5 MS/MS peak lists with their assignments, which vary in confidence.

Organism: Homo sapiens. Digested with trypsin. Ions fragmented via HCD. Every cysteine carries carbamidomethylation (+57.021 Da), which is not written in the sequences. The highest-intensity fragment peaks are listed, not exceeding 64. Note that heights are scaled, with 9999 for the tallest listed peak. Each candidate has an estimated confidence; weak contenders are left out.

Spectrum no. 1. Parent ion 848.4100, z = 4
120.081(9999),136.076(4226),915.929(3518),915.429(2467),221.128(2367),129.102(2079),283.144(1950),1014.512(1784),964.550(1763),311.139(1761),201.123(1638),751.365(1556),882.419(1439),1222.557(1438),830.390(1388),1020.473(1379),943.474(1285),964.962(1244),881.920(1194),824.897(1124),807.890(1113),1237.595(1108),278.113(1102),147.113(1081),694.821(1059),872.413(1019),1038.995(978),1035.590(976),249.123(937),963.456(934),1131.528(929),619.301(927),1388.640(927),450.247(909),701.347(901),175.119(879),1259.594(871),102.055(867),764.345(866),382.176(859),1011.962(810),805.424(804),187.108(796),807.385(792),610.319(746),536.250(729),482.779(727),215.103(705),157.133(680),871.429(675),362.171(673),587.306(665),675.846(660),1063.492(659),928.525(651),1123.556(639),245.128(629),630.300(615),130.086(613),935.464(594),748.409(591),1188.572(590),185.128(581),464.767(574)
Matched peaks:
175.119,y1 +R
450.247,y4 +GFA
587.306,y5 +H
701.347,y6 +N
830.390,y7 +E
943.474,y8 +L
1014.512,y9 +A
1259.594,y11 +NM
630.300,y11++
1388.640,y12 +E
694.821,y12++
751.365,y13++ +L
824.897,y14++ +F
881.920,y15++ +N
963.456,y16++ +Y
1020.473,y17++ +N
245.128,b2 +FP
748.409,b6
805.424,b7 +G
1123.556,b10 +FGN
1237.595,b11 +N
1011.962,y17-NH3++
935.464,b8-NH3
157.133,internal AL-CO
185.128,internal AL
278.113,internal YN
102.055,immonium E
120.081,immonium F
136.076,immonium Y
882.419,y15++ 13C
Candidate: FPLYNLGFGNNLNYNFLENMALENHGFAR isolated at M+1
Estimated confidence: strong

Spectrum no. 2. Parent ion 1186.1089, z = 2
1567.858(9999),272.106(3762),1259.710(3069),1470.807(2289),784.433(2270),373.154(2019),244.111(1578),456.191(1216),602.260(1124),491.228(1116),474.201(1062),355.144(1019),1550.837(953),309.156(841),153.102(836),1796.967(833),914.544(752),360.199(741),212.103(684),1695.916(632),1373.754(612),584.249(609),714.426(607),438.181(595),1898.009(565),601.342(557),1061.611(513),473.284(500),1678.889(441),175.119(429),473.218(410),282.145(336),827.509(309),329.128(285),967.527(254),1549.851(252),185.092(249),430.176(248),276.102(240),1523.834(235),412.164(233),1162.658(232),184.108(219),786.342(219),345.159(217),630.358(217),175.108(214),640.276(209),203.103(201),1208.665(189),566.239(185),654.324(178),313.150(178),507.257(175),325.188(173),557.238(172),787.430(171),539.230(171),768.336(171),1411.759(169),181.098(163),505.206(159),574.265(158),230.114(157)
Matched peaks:
175.119,y1 +R
360.199,y3 +GQ
473.284,y4 +I
601.342,y5 +Q
714.426,y6 +L
827.509,y7 +L
914.544,y8 +S
1061.611,y9 +F
1162.658,y10 +T
1259.710,y11 +P
630.358,y11++
1373.754,y12 +N
1470.807,y13 +P
1567.858,y14 +P
784.433,y14++
1695.916,y15 +Q
1796.967,y16 +T
1898.009,y17 +T
474.201,b4
1549.851,y14-H2O
1550.837,y14-NH3
1678.889,y15-NH3
456.191,b4-H2O
557.238,b5-H2O
786.342,b7-H2O
175.108,internal TT-CO
184.108,internal PN-CO
185.092,internal TT-H2O
203.103,internal TT
212.103,internal PN
230.114,internal TQ
309.156,internal PPN
313.150,internal NPT
507.257,internal PPNPT
654.324,internal PPNPTF
Candidate: [Carbamyl]-TTPMTTQPPNPTFSLLQIGQR
Estimated confidence: very strong

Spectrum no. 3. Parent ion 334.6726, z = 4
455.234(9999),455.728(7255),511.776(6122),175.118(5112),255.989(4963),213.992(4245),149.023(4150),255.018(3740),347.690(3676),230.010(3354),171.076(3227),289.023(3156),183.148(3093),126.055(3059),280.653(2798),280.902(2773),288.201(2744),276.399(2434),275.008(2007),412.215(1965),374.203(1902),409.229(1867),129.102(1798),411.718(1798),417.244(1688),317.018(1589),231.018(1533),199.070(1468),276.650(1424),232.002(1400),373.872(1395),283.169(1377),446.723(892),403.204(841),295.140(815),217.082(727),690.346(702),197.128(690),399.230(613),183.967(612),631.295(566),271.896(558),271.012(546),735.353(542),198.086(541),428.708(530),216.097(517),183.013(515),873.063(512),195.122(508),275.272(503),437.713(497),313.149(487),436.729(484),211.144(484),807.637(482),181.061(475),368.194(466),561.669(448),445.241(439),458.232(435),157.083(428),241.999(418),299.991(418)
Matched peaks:
175.118,y1 +R
409.229,y3 +PH
283.169,y4++ +R
347.690,y5++ +E
411.718,y6++ +Q
455.234,y7++ +S
511.776,y8++ +L
373.872,y9+++ +P
280.653,y9++++
217.082,b2 +Q[Deamidated]S
403.204,y6-NH3++
446.723,y7-NH3++
199.070,b2-H2O
280.902,y9++++ 13C
374.203,y9+++ 13C
Candidate: Q[Deamidated]SPLSQERPHR
Estimated confidence: moderate
Alternatives: QSPLSQ[Deamidated]ERPHR [very weak]

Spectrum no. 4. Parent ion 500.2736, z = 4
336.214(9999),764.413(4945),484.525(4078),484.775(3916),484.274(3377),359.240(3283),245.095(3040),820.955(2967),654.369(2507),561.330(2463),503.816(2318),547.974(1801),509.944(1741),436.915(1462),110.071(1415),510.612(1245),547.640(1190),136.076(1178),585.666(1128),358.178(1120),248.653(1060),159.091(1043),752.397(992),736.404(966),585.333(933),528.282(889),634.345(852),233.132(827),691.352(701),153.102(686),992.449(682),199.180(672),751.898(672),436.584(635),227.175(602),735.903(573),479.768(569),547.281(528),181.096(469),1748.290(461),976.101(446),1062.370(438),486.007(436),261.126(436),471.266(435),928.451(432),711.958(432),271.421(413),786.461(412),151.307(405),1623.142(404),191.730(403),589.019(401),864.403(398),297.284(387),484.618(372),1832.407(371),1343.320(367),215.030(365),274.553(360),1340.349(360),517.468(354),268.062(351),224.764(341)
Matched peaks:
359.240,y3 +AIR
248.653,y4++ +H
503.816,y9++
336.214,y9+++
561.330,y10++ +D
654.369,y11++ +W
436.584,y11+++
735.903,y12++ +Y
764.413,y13++ +G
509.944,y13+++
820.955,y14++ +L
547.640,y14+++
585.333,y15+++ +I
634.345,y16+++ +M[Oxidation]
245.095,b2 +PM[Oxidation]
358.178,b3 +I
471.266,b4 +L
528.282,b5 +G
691.352,b6 +Y
992.449,b8 +WD
751.898,b13++
547.281,b14+++ +H
181.096,b2-CH4SO
928.451,b8-CH4SO
484.274,precursor-CH4SO++++
199.180,internal IL-CO
227.175,internal IL
233.132,internal M[Oxidation]I-CO
261.126,internal M[Oxidation]I
110.071,immonium H
136.076,immonium Y
159.091,immonium W
484.525,precursor-CH4SO++++ 13C
484.775,precursor-CH4SO++++ 13C2
547.974,y14+++ 13C
585.666,y15+++ 13C
736.404,y12++ 13C
752.397,b13++ 13C
Candidate: PM[Oxidation]ILGYWDIRGLAHAIR
Estimated confidence: very strong

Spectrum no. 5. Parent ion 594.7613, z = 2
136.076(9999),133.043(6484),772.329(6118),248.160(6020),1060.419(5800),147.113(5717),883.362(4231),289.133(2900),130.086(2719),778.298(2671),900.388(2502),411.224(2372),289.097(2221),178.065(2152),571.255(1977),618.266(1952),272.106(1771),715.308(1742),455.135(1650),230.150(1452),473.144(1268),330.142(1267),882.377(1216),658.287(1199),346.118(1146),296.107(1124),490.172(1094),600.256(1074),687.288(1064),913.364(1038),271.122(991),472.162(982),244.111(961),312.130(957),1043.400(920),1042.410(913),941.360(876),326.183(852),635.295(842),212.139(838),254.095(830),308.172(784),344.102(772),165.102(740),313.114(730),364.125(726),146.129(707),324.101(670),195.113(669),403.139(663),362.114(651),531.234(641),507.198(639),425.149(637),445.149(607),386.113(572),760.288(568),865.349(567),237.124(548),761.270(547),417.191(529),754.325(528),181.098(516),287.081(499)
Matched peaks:
147.113,y1 +K
248.160,y2 +T
411.224,y3 +Y
571.255,y4 +C
658.287,y5 +S
715.308,y6 +G
772.329,y7 +G
900.388,y8 +Q
1060.419,y9 +C
289.133,b2 +KC
417.191,b3 +Q
531.234,b5 +GG
618.266,b6 +S
778.298,b7 +C
941.360,b8 +Y
1042.410,b9 +T
130.086,y1-NH3
230.150,y2-H2O
754.325,y7-H2O
882.377,y8-H2O
883.362,y8-NH3
1043.400,y9-NH3
271.122,b2-H2O
272.106,b2-NH3
600.256,b6-H2O
760.288,b7-H2O
761.270,b7-NH3
913.364,a8
289.097,internal CQ
296.107,internal CY-CO
324.101,internal CY
330.142,internal QGGS
346.118,internal CQG
362.114,internal GGSC
403.139,internal CQGG
425.149,internal CYT
133.043,immonium C(cam)
136.076,immonium Y
Candidate: KCQGGSCYTK
Estimated confidence: very strong